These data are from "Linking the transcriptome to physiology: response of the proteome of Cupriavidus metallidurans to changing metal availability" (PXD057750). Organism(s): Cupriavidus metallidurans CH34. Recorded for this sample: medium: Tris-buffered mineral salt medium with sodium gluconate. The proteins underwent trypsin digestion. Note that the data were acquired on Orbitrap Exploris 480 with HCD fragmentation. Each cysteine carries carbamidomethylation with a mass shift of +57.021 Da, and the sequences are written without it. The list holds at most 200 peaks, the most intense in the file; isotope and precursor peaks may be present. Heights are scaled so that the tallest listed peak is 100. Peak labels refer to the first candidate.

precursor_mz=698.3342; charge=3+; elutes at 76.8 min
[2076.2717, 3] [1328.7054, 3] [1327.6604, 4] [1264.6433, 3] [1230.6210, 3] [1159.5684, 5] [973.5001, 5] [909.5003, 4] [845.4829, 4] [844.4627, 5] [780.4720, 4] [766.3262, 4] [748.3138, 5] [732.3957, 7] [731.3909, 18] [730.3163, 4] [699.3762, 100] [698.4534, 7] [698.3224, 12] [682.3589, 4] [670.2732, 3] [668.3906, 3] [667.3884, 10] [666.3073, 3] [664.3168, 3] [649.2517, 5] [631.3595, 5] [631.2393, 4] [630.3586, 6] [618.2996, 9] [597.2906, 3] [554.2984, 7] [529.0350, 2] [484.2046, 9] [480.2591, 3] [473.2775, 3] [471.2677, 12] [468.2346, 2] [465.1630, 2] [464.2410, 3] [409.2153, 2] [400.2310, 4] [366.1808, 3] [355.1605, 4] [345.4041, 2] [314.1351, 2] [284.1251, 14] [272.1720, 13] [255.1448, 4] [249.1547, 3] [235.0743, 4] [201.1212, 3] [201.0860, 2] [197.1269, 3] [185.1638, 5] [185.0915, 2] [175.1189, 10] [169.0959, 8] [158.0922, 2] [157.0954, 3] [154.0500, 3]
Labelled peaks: 175.1189: y1 +R | 272.1720: y2 +P | 400.2310: y3 +Q | 471.2677: y4 +A | 618.2996: y5 +M[+15.9949] | 731.3909: y6 +L | 844.4627: y7 +I | 973.5001: y8 +E | 1159.5684: y10 +DA | 1230.6210: y11 +A | 1327.6604: y12 +P | 235.0743: b2 +SM[+15.9949] | 465.1630: b4 +TE | 766.3262: b7 +TTV | 158.0922: y1-NH3 | 255.1448: y2-NH3 | 667.3884: y6-CH4SO | 780.4720: y7-CH4SO | 649.2517: b6-H2O | 748.3138: b7-H2O | 169.0959: int PA | 197.1269: int VP | 201.0860: int AE | 201.1212: int TV | 284.1251: int PAD | 355.1605: int PADA | 484.2046: int PADAE | 597.2906: int PADAEI | 668.3906: y6-CH4SO iso1 | 732.3957: y6 iso1
Rank 1: SM[+15.9949]TETTVPADAEILM[+15.9949]AQPR
P(correct): 99%
Modified residues: oxidation on M2 and oxidation on M15
Calculated monoisotopic mass: 2091.9817 Da
Matched intensity: 46%
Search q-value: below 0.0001
Neutral mass: 2091.981 Da
Order not fixed by the main ion series: S1-M2, T3-E4, T5-V7, D10-A11